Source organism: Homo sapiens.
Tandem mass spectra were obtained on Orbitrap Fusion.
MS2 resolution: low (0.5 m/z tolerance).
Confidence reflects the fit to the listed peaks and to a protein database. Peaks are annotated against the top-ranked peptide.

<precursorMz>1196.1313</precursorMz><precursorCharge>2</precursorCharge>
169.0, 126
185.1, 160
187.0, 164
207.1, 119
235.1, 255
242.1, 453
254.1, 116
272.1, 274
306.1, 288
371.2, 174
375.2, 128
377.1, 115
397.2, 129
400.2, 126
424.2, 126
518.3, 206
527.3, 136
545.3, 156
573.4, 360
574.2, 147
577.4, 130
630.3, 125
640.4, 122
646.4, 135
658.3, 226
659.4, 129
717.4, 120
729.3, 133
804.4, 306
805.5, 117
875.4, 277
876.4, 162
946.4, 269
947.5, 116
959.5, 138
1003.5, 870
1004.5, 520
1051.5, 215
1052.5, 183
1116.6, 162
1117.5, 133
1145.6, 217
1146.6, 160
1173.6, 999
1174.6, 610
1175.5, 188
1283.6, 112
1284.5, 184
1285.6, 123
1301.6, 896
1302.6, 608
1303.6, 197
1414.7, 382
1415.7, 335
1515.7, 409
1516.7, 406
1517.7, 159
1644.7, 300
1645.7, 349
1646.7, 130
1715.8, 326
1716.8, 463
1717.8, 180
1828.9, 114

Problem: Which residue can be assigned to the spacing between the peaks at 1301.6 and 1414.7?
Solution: The spacing comes out at 113.1. That corresponds to leucine or isoleucine (L/I), residue mass 113.1.

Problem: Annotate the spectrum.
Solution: 185.1 (y1 +R[Label:13C(6)15N(4)]), 272.1 (y2 +S), 371.2 (y3 +V), 518.3 (y4 +F), 646.4 (y5 +Q), 717.4 (y6 +A), 804.4 (y7 +S), 875.4 (y8 +A), 946.4 (y9 +A), 1003.5 (y10 +G), 1116.6 (y11 +L), 1173.6 (y12 +G), 1301.6 (y13 +Q), 1414.7 (y14 +I), 1515.7 (y15 +T), 1644.7 (y16 +E), 1715.8 (y17 +A), 1828.9 (y18 +L), 235.1 (b2 +SF), 306.1 (b3 +A), 876.4 (b9), 254.1 (y2-18), 1283.6 (y13-18), 1284.5 (y13-17), 545.3 (b6-18), 658.3 (b7-18), 729.3 (b8-18), 959.5 (b10-18), 207.1 (a2), 377.1 (a4), 659.4 (b7-18 M+1), 805.5 (y7 M+1), 947.5 (y9 M+1), 1004.5 (y10 M+1), 1117.5 (y11 M+1), 1174.6 (y12 M+1), 1285.6 (y13-17 M+1), 1302.6 (y13 M+1), 1415.7 (y14 M+1), 1645.7 (y16 M+1)

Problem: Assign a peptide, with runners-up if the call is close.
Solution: SFAVGTLAETIQGLGAASAQFVSR[Label:13C(6)15N(4)] (prob. 99%)

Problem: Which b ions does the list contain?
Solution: b2, b3 and b9.

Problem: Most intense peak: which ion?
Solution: m/z 1173.6 is y12: the last 12 residues (GLGAASAQFVSR), charge 1+.

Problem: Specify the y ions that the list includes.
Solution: y1, y2, y3, y4, y5, y6, y7, y8, y9, y10, y11, y12, y13, y14, y15, y16, y17 and y18.

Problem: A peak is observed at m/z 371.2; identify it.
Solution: The ion observed at m/z 371.2 is y3. It represents the last 3 residues (VSR), charge 1+.